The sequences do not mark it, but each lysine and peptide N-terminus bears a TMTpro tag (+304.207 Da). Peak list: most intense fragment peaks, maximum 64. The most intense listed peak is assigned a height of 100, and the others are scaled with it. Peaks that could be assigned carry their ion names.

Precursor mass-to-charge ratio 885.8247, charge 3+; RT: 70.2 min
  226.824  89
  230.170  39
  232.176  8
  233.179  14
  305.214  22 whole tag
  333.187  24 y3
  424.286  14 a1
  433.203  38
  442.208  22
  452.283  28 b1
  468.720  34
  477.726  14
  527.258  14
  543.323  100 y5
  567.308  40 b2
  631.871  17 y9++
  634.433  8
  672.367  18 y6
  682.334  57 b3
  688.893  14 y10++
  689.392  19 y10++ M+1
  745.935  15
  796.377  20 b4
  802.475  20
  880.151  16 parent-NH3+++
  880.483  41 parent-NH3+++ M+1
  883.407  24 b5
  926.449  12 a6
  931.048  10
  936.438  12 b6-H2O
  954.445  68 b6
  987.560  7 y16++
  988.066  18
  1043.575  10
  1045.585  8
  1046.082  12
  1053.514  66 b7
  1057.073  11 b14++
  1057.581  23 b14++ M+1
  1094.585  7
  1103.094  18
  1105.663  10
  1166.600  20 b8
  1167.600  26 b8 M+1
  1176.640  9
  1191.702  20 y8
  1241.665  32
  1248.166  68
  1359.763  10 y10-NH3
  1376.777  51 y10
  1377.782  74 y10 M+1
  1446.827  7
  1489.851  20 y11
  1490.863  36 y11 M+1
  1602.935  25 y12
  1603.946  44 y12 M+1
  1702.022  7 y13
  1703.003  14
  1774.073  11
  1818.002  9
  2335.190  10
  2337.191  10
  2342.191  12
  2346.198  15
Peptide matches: {"FDDNSAVLINASKEPIGTR": "99%"}
Mods: only the fixed ones; Precursor mass error: -0.1 ppm; Explained intensity: 62%; Bond coverage: 14 of 18; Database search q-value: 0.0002; Organism: Bdellovibrio bacteriovorus; Neutral mass: 2654.452 Da

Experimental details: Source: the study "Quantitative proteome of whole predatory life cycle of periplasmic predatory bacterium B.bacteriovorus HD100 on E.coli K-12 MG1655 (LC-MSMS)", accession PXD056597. The biological source of the sample is Bdellovibrio bacteriovorus HD100. Sample details: strain: HD100 and K-12 MG1655; material: cell pellet; genotype: wild type; medium: Ca/HEPES buffer. Enzymatic digestion was performed using trypsin. The peptides were measured on Orbitrap Fusion Lumos.